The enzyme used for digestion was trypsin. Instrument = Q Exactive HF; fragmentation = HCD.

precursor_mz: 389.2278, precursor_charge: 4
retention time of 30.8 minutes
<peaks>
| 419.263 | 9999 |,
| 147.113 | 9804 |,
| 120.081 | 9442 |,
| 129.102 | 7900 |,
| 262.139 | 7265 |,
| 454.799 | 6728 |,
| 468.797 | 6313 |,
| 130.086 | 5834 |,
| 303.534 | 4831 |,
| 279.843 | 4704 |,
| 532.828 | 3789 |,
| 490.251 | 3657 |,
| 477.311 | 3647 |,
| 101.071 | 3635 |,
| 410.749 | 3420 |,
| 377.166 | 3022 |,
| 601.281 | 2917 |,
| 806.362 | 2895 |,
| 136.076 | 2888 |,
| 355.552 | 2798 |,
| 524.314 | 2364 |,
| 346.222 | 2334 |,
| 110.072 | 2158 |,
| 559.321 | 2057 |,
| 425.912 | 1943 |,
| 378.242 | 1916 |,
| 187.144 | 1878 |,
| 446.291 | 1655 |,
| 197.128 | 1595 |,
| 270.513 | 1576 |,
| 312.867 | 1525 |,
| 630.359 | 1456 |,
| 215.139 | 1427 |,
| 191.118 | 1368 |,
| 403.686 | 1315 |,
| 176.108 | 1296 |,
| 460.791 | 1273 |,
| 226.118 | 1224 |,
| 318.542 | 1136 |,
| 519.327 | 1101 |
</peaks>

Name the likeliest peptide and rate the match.
RRRPTLGVQLDDK - firm, 99%

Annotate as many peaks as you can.
b7^2 at 419.26 | y1 at 147.11 | y1-H2O at 129.10 | y2 at 262.14 | b8^2 at 468.80 | y1-NH3 at 130.09 | b7^3 at 279.84 | b9^2 at 532.83 | y4 at 490.25 | Imm-Q at 101.07 | b7-NH3^2 at 410.75 | y3 at 377.17 | y5-NH3 at 601.28 | b9^3 at 355.55 | b9-NH3^2 at 524.31 | int. TL-CO at 187.14 | int. TL-H2O at 197.13 | b8^3 at 312.87 | int. TL at 215.14